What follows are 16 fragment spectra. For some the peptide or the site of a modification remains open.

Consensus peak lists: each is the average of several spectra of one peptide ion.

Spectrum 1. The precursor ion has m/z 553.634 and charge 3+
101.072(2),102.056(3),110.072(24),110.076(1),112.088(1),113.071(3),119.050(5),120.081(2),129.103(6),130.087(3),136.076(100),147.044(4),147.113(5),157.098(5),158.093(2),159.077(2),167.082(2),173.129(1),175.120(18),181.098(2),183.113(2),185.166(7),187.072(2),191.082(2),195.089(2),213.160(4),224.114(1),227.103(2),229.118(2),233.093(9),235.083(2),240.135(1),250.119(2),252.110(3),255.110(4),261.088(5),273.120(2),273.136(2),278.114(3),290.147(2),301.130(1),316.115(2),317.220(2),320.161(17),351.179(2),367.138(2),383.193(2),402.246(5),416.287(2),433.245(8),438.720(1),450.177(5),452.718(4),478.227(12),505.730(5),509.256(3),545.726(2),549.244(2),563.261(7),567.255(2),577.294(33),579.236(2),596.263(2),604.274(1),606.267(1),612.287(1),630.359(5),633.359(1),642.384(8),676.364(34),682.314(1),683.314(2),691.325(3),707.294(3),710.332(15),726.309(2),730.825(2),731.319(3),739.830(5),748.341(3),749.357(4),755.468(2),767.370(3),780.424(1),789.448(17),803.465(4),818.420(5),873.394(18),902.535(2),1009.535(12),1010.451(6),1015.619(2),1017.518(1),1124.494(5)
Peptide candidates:
#1 HGGDVTVTHLPEVGIK [strong]
Mods: none
Intensity explained: 15%
Ions assigned: 110.07 -> imm H, 642.38 -> y6, 129.10 -> y1-H2O, 147.11 -> y1, 749.36 -> b8-H2O, 452.72 -> b9++, 130.09 -> y1-NH3, 252.11 -> b3, 102.06 -> imm E, 767.37 -> b8, 509.26 -> b10++, 549.24 -> b6-H2O, 755.47 -> y7, 416.29 -> y4, 567.26 -> b6, 195.09 -> b2, 317.22 -> y3, 367.14 -> b4, 1017.52 -> b10, 224.11 -> a3

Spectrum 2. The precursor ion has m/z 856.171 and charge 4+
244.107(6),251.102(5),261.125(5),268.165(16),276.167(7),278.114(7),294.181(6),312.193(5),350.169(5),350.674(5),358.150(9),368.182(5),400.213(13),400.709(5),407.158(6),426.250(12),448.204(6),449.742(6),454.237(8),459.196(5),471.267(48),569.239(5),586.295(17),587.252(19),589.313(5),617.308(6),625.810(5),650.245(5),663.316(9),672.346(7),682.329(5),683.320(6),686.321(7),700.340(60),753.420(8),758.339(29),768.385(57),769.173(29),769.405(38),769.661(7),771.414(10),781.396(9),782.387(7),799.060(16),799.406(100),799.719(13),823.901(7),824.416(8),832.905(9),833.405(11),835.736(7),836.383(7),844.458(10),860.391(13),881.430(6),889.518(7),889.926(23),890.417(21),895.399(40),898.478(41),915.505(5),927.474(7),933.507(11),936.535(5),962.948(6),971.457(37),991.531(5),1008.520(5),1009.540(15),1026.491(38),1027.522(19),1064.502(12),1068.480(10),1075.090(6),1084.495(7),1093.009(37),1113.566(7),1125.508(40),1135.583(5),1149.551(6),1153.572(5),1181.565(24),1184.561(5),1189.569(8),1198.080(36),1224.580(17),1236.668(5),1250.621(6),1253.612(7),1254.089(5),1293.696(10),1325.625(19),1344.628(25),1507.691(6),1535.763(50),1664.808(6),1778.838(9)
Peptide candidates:
#1 GHYTQLVVQ[+0.9840]PLGWYNEPLTVVMHGDDAPQR [moderate]
#2 GHYTQLVVQPLGWYN[+0.9840]EPLTVVMHGDDAPQR [very weak]
Same sequence; the site is what is uncertain.
Source protein: Sulfate/thiosulfate import ATP-binding protein CysA (cysA, P16676)
Species: Escherichia coli
Ions assigned for the first candidate: 799.41 -> b7, 700.34 -> b6, 768.39 -> y14++, 1535.76 -> y14, 471.27 -> y4, 898.48 -> b8, 895.40 -> y8, 1125.51 -> y10, 1093.01 -> y19++, 971.46 -> y17++, 1198.08 -> y21++, 758.34 -> y7, 889.93 -> y16++, 890.42 -> y16++ isotope, 587.25 -> b5, 1027.52 -> b9, 1325.63 -> y12, 586.30 -> y5, 1224.58 -> y11, 268.17 -> int(PLG), 799.06 -> y21+++, 1064.50 -> y18++, 833.41 -> y15++ isotope, 771.41 -> a7, 358.15 -> b3, 663.32 -> y12++, 832.91 -> y15++, 781.40 -> b7-H2O, 1778.84 -> y16, 454.24 -> y4-NH3, 824.42 -> y15-H2O++ isotope, 672.35 -> a6, 782.39 -> b7-NH3, 823.90 -> y15-H2O++, 278.11 -> int(YN), 1084.50 -> y19-NH3++, 448.20 -> y8++, 449.74 -> b8++, 1149.55 -> y20++, 1664.81 -> y15, 294.18 -> int(PLT-H2O), 244.11 -> int(GW), 617.31 -> int(PLGWY), 683.32 -> b6-NH3, 407.16 -> int(YNE), 962.95 -> y17-NH3++, 682.33 -> b6-H2O, 1254.09 -> y22-NH3++, 350.67 -> b6++, 459.20 -> b4, 312.19 -> int(PLT)

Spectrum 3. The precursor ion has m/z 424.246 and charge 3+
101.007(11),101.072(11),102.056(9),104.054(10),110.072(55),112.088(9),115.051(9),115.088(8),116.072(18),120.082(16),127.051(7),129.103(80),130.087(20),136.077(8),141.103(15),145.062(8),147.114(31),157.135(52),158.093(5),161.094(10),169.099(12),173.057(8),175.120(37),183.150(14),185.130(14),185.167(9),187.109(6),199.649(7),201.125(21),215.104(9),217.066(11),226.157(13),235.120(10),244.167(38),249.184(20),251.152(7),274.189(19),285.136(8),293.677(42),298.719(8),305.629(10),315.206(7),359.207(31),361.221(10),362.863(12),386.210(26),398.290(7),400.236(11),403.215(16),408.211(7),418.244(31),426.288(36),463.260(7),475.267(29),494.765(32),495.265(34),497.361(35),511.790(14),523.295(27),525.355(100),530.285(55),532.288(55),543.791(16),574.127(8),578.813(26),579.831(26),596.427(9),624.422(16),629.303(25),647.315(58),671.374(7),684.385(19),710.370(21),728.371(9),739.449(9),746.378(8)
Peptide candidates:
#1 GRVLVVDGGGSVR [very strong]
Mods: none
Intensity explained: 33%
Source protein: Regulator of ribonuclease activity A (rraA, P0A8R0)
Species: Escherichia coli
Ions assigned: 525.36 -> b5, 647.32 -> y7, 532.29 -> y6, 175.12 -> y1, 426.29 -> b4, 497.36 -> a5, 418.24 -> y4, 475.27 -> y5, 629.30 -> y7-H2O, 274.19 -> y2, 624.42 -> b6, 400.24 -> y4-H2O, 361.22 -> y3, 596.43 -> a6, 739.45 -> b7, 728.37 -> y8-H2O, 112.09 -> imm R-NH3, 746.38 -> y8, 398.29 -> a4, 158.09 -> y1-NH3

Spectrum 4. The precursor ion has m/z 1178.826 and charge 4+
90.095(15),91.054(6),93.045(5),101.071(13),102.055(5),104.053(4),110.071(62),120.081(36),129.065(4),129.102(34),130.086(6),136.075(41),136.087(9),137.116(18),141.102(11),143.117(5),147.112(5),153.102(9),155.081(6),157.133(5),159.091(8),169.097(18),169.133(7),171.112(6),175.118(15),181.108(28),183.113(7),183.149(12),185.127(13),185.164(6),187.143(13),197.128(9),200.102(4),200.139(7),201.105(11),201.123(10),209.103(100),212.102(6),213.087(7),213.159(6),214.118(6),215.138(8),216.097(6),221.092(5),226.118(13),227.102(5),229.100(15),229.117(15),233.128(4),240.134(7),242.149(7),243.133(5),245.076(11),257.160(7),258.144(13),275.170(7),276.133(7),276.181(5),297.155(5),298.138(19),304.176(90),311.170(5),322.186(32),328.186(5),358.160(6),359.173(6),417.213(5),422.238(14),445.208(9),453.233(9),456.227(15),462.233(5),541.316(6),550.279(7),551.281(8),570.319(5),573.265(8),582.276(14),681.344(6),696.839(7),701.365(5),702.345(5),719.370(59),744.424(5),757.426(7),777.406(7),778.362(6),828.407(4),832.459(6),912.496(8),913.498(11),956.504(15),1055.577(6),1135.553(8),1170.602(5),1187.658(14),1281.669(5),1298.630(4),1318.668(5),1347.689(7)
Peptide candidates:
#1 HALPMINILTFDGDIRESAQVFDTKGNESDVYSSEIPAEFQK [strong]
Mods: none
Intensity explained: 66%
Source protein: Valine--tRNA ligase (valS, P07118)
Species: Escherichia coli
Ions assigned: 209.10 -> b2, 304.18 -> b3-H2O, 110.07 -> imm H, 719.37 -> y6, 136.08 -> imm Y, 120.08 -> imm F, 129.10 -> y1-H2O, 322.19 -> b3, 181.11 -> a2, 298.14 -> int(PAE), 169.10 -> int(PA), 229.12 -> int(DI), 229.10 -> int(PM), 456.23 -> int(PMIN), 422.24 -> y3, 185.13 -> int(AL), 258.14 -> y2-NH3, 101.07 -> imm Q, 187.14 -> int(LT-CO), 201.11 -> int(PM-CO), 141.10 -> int(PA-CO), 201.12 -> int(DI-CO), 197.13 -> int(LT-H2O), 445.21 -> int(PAEF), 551.28 -> y4, 215.14 -> int(LT), 1135.55 -> y10, 573.27 -> int(PAEFQ), 276.13 -> int(FQ), 777.41 -> b7, 257.16 -> y2-H2O, 550.28 -> b5, 275.17 -> y2, 359.17 -> int(MIN), 832.46 -> y7, 130.09 -> y1-NH3, 147.11 -> y1, 157.13 -> int(AL-CO), 243.13 -> int(EI), 102.06 -> imm E, 702.35 -> y6-NH3, 701.37 -> y6-H2O, 104.05 -> imm M, 200.10 -> int(AQ), 1298.63 -> y11

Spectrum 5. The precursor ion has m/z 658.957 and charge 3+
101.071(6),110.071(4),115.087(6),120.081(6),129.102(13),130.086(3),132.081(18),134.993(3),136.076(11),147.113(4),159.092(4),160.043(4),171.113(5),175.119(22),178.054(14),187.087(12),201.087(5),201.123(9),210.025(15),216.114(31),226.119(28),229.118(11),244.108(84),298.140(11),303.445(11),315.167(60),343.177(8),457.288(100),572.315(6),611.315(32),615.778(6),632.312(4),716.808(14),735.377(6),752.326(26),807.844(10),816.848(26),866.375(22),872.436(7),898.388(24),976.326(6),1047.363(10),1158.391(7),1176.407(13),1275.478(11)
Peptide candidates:
#1 GWVEASDNDEHYDPGKR [very strong]
Mods: none
Intensity explained: 56%
Ions assigned: 457.29 -> y4, 244.11 -> b2, 216.11 -> a2, 816.85 -> y14++, 752.33 -> y13++, 175.12 -> y1, 866.38 -> y15++, 716.81 -> y12++, 229.12 -> int(VE), 136.08 -> imm Y, 807.84 -> y14-H2O++, 201.12 -> int(VE-CO), 343.18 -> b3, 872.44 -> y7, 735.38 -> y6, 615.78 -> y10++, 572.32 -> y5, 201.09 -> int(EA), 159.09 -> imm W, 110.07 -> imm H

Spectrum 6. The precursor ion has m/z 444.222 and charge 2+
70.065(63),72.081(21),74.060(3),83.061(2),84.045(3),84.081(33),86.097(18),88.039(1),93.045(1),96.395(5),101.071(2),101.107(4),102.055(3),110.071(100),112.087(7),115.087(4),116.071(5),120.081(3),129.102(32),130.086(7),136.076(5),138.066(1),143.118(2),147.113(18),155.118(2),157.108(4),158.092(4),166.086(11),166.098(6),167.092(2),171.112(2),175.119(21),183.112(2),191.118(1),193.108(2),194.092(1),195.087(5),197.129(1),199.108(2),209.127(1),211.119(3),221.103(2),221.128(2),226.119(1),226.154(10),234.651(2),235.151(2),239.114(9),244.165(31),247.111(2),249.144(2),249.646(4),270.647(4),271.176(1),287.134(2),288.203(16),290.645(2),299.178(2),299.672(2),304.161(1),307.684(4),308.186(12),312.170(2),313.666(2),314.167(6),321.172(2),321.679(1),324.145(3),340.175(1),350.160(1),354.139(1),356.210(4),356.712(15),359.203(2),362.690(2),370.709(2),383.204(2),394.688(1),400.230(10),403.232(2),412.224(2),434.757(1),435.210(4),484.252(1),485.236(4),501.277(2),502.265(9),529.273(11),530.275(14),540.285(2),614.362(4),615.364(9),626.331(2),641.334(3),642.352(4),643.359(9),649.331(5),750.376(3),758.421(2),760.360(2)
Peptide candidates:
#1 HTFPTER [very strong]
Mods: none
Intensity explained: 36%
Source protein: Guanine deaminase (guaD, P76641)
Species: Escherichia coli
Ions assigned: 110.07 -> imm H, 70.07 -> imm P, 175.12 -> y1, 239.11 -> b2, 502.27 -> y4, 112.09 -> imm R-NH3, 649.33 -> y5, 158.09 -> y1-NH3, 157.11 -> y1-H2O, 485.24 -> y4-NH3, 84.05 -> imm E-H2O, 120.08 -> imm F, 211.12 -> a2, 74.06 -> imm T, 102.06 -> imm E, 750.38 -> y6, 221.10 -> b2-H2O, 287.13 -> y2-NH3, 484.25 -> y4-H2O, 304.16 -> y2

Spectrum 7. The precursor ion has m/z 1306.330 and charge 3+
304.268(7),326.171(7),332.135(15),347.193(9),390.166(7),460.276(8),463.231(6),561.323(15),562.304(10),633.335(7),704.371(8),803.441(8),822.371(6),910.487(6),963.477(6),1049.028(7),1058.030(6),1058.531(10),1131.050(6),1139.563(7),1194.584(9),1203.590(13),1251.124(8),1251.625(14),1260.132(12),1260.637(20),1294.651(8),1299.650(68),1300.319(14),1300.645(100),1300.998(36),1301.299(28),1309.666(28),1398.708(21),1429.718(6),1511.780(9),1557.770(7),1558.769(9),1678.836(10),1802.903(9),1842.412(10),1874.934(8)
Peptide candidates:
#1 HPDLVAAVEQQLQQFTHTAYQIVPYESYVTLAEK [strong]
Mods: none
Intensity explained: 85%
Source protein: 4-aminobutyrate aminotransferase PuuE (puuE, P50457)
Species: Escherichia coli
Ions assigned: 1300.65 -> prec-NH3+++, 1299.65 -> y11, 1301.00 -> prec-NH3+++ isotope, 1309.67 -> b23++, 1398.71 -> y12, 1260.64 -> y33+++, 561.32 -> y5, 332.14 -> b3-H2O, 1251.63 -> b22-NH3++, 1300.32 -> prec-H2O+++, 1203.59 -> b21++, 1260.13 -> b22++, 1678.84 -> b29++, 562.30 -> b5, 1058.53 -> b19++ isotope, 347.19 -> y3, 1802.90 -> y15, 1511.78 -> y13, 1194.58 -> b21-H2O++, 1251.12 -> b22-H2O++, 803.44 -> b8, 704.37 -> b7, 460.28 -> y4, 633.34 -> b6, 326.17 -> int(PDL), 390.17 -> int(PYE), 1049.03 -> b19-H2O++, 1139.56 -> b20++, 910.49 -> y8, 1058.03 -> b19++, 463.23 -> b4, 963.48 -> b17-NH3++, 1131.05 -> b20-NH3++

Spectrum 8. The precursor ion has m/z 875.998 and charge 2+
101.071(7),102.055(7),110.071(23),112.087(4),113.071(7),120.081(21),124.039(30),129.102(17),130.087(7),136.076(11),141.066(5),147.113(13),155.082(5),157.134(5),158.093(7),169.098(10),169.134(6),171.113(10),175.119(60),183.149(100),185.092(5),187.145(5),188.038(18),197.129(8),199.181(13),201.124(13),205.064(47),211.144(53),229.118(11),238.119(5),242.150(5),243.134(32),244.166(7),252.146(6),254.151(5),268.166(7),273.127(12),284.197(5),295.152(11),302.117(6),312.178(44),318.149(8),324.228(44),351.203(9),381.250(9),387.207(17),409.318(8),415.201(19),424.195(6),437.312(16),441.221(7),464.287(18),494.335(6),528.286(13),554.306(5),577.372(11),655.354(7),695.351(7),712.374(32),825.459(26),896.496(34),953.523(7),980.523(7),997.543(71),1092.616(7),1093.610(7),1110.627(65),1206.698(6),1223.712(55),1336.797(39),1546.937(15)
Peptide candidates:
#1 GM[+15.9949]PILLLTALGTIEHR [very strong]
Mods: oxidation on M2
Intensity explained: 76%
Source protein: Transcriptional regulatory protein CusR (cusR, P0ACZ8)
Species: Escherichia coli
Ions assigned: 183.15 -> int(PI-CO), 997.54 -> y9, 1110.63 -> y10, 175.12 -> y1, 1223.71 -> y11, 211.14 -> int(PI), 205.06 -> b2, 324.23 -> int(PIL), 312.18 -> y2, 1336.80 -> y12, 896.50 -> y8, 712.37 -> y6, 243.13 -> int(IE), 825.46 -> y7, 110.07 -> imm H, 415.20 -> b4, 464.29 -> b5-CH4SO, 387.21 -> a4, 437.31 -> int(PILL), 1546.94 -> y14, 528.29 -> b5, 577.37 -> b6-CH4SO, 295.15 -> y2-NH3, 171.11 -> int(LG), 351.20 -> b4-CH4SO, 158.09 -> y1-NH3, 102.06 -> imm E, 441.22 -> y3, 655.35 -> y5, 1093.61 -> y10-NH3, 1092.62 -> y10-H2O, 980.52 -> y9-NH3, 695.35 -> y6-NH3, 424.20 -> y3-NH3, 302.12 -> b3, 554.31 -> y4, 141.07 -> b2-CH4SO, 238.12 -> b3-CH4SO, 242.15 -> int(ALG), 112.09 -> imm R-NH3

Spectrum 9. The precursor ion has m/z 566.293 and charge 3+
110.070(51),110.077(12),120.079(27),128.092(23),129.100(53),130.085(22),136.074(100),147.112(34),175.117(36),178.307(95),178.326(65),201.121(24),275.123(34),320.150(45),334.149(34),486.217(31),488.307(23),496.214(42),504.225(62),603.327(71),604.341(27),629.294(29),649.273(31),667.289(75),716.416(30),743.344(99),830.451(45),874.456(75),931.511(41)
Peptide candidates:
#1 HHQTYVTNLN[+0.9840]N[+0.9840]LIK [very strong]
Mods: deamidation on N10 and deamidation on N11
Intensity explained: 57%
Source protein: Superoxide dismutase [Fe] (sodB, P0AGD3)
Species: Escherichia coli
Ions assigned: 136.07 -> imm Y, 667.29 -> b5, 603.33 -> y5, 504.23 -> b4, 129.10 -> y1-H2O, 110.07 -> imm H, 830.45 -> y7, 931.51 -> y8, 334.15 -> b5++, 147.11 -> y1, 275.12 -> b2, 486.22 -> b4-H2O, 649.27 -> b5-H2O, 716.42 -> y6, 201.12 -> int(VT), 488.31 -> y4, 130.09 -> y1-NH3

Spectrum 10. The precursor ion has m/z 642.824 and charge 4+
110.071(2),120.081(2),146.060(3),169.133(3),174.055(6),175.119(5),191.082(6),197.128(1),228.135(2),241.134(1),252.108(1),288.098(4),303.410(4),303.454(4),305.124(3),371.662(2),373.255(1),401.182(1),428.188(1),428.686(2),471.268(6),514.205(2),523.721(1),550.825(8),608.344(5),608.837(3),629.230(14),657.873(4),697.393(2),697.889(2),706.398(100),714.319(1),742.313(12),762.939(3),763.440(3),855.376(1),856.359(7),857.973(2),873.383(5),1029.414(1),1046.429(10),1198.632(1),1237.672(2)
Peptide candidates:
#1 HN[+0.9840]DFDLN[+0.9840]WIPVDSIERIEVVR [strong]
Mods: deamidation on N2 and deamidation on N7
Intensity explained: 61%
Source protein: Colicin I receptor (cirA, P17315)
Species: Escherichia coli
Ions assigned: 706.40 -> y12++, 550.83 -> y9++, 471.27 -> y12+++, 608.34 -> y10++, 175.12 -> y1, 657.87 -> y11++, 763.44 -> y13++ isotope, 762.94 -> y13++, 169.13 -> int(PV-CO), 608.84 -> y10++ isotope, 697.89 -> y12-NH3++, 697.39 -> y12-H2O++, 110.07 -> imm H, 120.08 -> imm F, 373.26 -> y3, 197.13 -> int(PV), 1198.63 -> y10-NH3

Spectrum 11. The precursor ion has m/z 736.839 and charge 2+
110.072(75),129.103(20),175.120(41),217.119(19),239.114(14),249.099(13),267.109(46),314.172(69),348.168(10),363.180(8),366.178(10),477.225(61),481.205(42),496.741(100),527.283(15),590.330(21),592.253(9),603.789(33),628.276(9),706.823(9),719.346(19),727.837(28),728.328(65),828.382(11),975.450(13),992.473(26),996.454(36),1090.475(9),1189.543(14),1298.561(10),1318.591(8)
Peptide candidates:
#1 HEVDFPRDNGMR [very strong]
Mods: none
Intensity explained: 80%
Source protein: L-serine dehydratase 1 (sdaA, P16095)
Species: Escherichia coli
Ions assigned: 496.74 -> y8++, 110.07 -> imm H, 728.33 -> prec-NH3++, 477.23 -> y4, 267.11 -> b2, 481.21 -> b4, 175.12 -> y1, 996.45 -> b8, 603.79 -> y10++, 727.84 -> prec-H2O++, 992.47 -> y8, 1189.54 -> y10-NH3, 239.11 -> a2, 249.10 -> b2-H2O, 975.45 -> y8-NH3, 828.38 -> y7-NH3, 348.17 -> b3-H2O, 1298.56 -> b11, 366.18 -> b3, 628.28 -> b5, 1090.48 -> y9-NH3, 592.25 -> y5, 1318.59 -> y11-NH3, 363.18 -> y3

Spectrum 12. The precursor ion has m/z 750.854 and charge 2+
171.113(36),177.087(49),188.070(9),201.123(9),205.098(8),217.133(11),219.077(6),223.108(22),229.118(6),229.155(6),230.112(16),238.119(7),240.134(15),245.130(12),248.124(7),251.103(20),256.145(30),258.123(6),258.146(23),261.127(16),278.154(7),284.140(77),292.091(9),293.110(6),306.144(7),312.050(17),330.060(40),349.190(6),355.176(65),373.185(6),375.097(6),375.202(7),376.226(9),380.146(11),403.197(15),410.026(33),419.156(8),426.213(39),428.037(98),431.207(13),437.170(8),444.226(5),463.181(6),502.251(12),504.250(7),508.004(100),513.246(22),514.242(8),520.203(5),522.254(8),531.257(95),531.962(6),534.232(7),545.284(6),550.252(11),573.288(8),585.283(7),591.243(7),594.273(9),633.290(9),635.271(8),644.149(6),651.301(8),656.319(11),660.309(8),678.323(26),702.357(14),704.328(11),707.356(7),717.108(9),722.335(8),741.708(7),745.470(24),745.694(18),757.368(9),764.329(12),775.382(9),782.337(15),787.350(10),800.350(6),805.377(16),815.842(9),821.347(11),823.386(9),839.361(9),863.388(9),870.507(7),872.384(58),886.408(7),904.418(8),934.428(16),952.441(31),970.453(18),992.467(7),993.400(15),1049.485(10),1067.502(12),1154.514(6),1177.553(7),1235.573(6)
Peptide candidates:
#1 GISYETATFPWAAS [very strong]
Mods: none
Intensity explained: 37%
Source protein: Dihydrolipoyl dehydrogenase (lpdA, P0A9P0)
Species: Escherichia coli
Ions assigned: 531.26 -> y5, 355.18 -> int(PWA), 177.09 -> y2, 426.21 -> int(PWAA), 171.11 -> b2, 952.44 -> b9-H2O, 678.32 -> y6, 258.15 -> b3, 513.25 -> y5-H2O, 970.45 -> b9, 805.38 -> b8-H2O, 230.11 -> y3-H2O, 403.20 -> b4-H2O, 240.13 -> b3-H2O, 431.21 -> int(FPW), 502.25 -> int(FPWA), 1067.50 -> b10, 380.15 -> int(SYE), 550.25 -> b5, 704.33 -> b7-H2O, 823.39 -> b8, 633.29 -> b6-H2O, 522.25 -> a5, 722.34 -> b7, 651.30 -> b6, 514.24 -> y5-H2O isotope, 660.31 -> y6-H2O, 248.12 -> y3, 1235.57 -> b11-H2O

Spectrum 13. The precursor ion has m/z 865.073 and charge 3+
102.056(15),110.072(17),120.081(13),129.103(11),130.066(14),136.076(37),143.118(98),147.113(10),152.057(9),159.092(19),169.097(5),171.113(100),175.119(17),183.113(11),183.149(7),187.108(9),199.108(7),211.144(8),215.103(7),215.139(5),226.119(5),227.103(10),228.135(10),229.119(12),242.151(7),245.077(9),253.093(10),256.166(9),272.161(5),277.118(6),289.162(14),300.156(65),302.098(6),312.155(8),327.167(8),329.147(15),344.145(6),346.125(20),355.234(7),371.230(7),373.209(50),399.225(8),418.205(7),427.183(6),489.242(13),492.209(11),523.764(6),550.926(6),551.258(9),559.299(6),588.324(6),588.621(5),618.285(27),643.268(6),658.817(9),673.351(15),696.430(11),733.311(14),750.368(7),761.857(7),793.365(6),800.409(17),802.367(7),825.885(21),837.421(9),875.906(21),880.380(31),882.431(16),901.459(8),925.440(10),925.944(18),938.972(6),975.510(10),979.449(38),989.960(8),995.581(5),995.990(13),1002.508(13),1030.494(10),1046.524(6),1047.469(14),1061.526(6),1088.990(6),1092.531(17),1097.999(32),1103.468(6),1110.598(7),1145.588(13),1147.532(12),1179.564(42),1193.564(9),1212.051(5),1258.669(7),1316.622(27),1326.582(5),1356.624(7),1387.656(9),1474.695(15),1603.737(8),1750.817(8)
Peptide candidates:
#1 GLEVTDEVFESAHSIVFDEAENR [very strong]
Mods: none
Intensity explained: 58%
Ions assigned: 171.11 -> b2, 143.12 -> a2, 300.16 -> b3, 1179.56 -> y10, 979.45 -> y8, 1098.00 -> y19++, 880.38 -> y7, 1316.62 -> y11, 618.29 -> y5, 875.91 -> y15++, 346.13 -> int(TDE), 925.94 -> y16++ isotope, 175.12 -> y1, 1092.53 -> y9, 110.07 -> imm H, 1474.70 -> y13, 102.06 -> imm E, 289.16 -> y2, 1047.47 -> y18++, 733.31 -> y6, 489.24 -> y4, 120.08 -> imm F, 1147.53 -> y20++, 229.12 -> int(EV), 925.44 -> y16++, 1387.66 -> y12, 245.08 -> int(DE), 658.82 -> y11++, 989.96 -> y17++, 1603.74 -> y14, 1750.82 -> y15, 399.23 -> b4, 418.21 -> y3, 802.37 -> y14++, 371.23 -> a4, 344.15 -> int(DEV), 277.12 -> int(FE), 1088.99 -> y19-H2O++, 793.37 -> y14-H2O++, 1212.05 -> y21++, 272.16 -> a3

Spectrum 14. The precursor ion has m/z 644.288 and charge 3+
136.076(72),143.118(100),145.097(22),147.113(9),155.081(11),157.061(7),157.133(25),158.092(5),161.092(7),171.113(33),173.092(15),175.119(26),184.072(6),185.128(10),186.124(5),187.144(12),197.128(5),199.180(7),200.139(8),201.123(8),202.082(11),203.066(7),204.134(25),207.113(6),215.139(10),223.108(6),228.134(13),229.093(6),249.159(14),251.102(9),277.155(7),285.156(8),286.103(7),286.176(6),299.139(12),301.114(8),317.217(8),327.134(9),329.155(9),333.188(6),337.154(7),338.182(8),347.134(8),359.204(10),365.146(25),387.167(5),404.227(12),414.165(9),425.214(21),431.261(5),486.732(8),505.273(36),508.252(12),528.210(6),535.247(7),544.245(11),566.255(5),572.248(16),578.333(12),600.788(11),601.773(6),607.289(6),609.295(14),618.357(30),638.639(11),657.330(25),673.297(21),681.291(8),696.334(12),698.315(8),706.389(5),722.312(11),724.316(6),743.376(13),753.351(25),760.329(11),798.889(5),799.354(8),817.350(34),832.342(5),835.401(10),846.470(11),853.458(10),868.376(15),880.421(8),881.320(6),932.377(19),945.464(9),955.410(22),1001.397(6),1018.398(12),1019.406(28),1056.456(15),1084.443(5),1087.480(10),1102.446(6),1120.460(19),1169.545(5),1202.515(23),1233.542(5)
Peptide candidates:
#1 GINSYYLTSDGSTM[+15.9949]SYR [very strong]
Mods: oxidation on M14
Intensity explained: 48%
Source protein: NADH-quinone oxidoreductase subunit C/D (nuoC, P33599)
Species: Escherichia coli
Ions assigned: 143.12 -> a2, 136.08 -> imm Y, 817.35 -> y7, 171.11 -> b2, 1019.41 -> y9, 175.12 -> y1, 753.35 -> y7-CH4SO, 365.15 -> int(NSY), 955.41 -> y9-CH4SO, 673.30 -> y5, 425.21 -> y3, 932.38 -> y8, 1120.46 -> y10, 572.25 -> y4, 1056.46 -> y10-CH4SO, 868.38 -> y8-CH4SO, 609.30 -> y5-CH4SO, 508.25 -> y4-CH4SO, 696.33 -> y6-CH4SO, 760.33 -> y6, 414.17 -> int(SYY), 698.32 -> b6, 347.13 -> int(NSY-H2O), 338.18 -> y2, 681.29 -> b6-NH3, 285.16 -> b3, 337.15 -> y5++, 535.25 -> b5, 1102.45 -> y10-H2O, 528.21 -> int(NSYY), 1001.40 -> y9-H2O, 1169.55 -> y11-CH4SO, 1233.54 -> y11, 158.09 -> y1-NH3

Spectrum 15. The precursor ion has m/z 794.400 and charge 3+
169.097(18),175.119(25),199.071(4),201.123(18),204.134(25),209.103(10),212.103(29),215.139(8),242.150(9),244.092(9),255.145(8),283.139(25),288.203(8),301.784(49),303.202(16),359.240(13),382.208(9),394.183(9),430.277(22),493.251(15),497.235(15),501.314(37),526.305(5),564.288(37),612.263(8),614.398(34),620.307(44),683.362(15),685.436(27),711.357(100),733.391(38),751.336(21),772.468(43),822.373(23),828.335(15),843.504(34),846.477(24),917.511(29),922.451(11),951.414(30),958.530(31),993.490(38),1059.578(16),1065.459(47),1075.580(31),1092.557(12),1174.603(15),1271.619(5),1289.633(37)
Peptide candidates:
#1 HAGQVAFPGGAVDDTDASAIAAALR [very strong]
Mods: none
Intensity explained: 58%
Source protein: Uncharacterized Nudix hydrolase NudL (nudL, P43337)
Species: Escherichia coli
Ions assigned: 711.36 -> b7, 772.47 -> y8, 993.49 -> b11, 1289.63 -> y13, 501.31 -> y5, 564.29 -> b6, 614.40 -> y6, 843.50 -> y9, 958.53 -> y10, 212.10 -> int(PGG), 685.44 -> y7, 175.12 -> y1, 283.14 -> int(PGGA), 430.28 -> y4, 1059.58 -> y11, 493.25 -> b5, 497.24 -> int(PGGAVD), 683.36 -> a7, 1174.60 -> y12, 359.24 -> y3, 1092.56 -> b12, 922.45 -> b10, 209.10 -> b2, 394.18 -> b4, 382.21 -> int(PGGAV), 288.20 -> y2, 1271.62 -> y13-H2O

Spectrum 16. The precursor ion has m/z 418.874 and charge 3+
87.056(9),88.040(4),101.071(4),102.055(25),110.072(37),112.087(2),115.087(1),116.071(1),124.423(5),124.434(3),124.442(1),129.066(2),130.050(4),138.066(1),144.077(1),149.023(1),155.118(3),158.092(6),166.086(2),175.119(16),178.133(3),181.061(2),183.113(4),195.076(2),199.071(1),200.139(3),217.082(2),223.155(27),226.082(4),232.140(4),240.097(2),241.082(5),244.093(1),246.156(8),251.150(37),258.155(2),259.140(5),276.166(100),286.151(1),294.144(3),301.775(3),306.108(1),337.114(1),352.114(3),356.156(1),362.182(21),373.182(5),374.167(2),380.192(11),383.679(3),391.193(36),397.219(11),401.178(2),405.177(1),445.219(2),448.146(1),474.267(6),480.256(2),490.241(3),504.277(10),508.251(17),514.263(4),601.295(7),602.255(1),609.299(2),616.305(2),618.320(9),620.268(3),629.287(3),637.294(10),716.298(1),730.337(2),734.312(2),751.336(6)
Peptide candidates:
#1 HIEQENIDTR [very strong]
Mods: none
Intensity explained: 79%
Source protein: Glutamate--tRNA ligase (gltX, P04805)
Species: Escherichia coli
Ions assigned: 276.17 -> y2, 110.07 -> imm H, 251.15 -> b2, 391.19 -> y3, 223.16 -> a2, 102.06 -> imm E, 362.18 -> b3-H2O, 508.25 -> b4, 175.12 -> y1, 380.19 -> b3, 504.28 -> y4, 637.29 -> b5, 87.06 -> imm N, 618.32 -> y5, 601.30 -> y5-NH3, 158.09 -> y1-NH3, 751.34 -> b6, 259.14 -> y2-NH3, 373.18 -> y3-H2O, 88.04 -> imm D, 101.07 -> imm Q, 226.08 -> int(EN-H2O), 620.27 -> b5-NH3, 730.34 -> y6-NH3, 734.31 -> b6-NH3, 217.08 -> int(DT), 258.16 -> y2-H2O, 374.17 -> y3-NH3, 480.26 -> a4, 609.30 -> a5, 112.09 -> imm R-NH3, 199.07 -> int(DT-H2O), 244.09 -> int(EN)

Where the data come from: Sample species: Escherichia coli. Peptide fragmentation: HCD.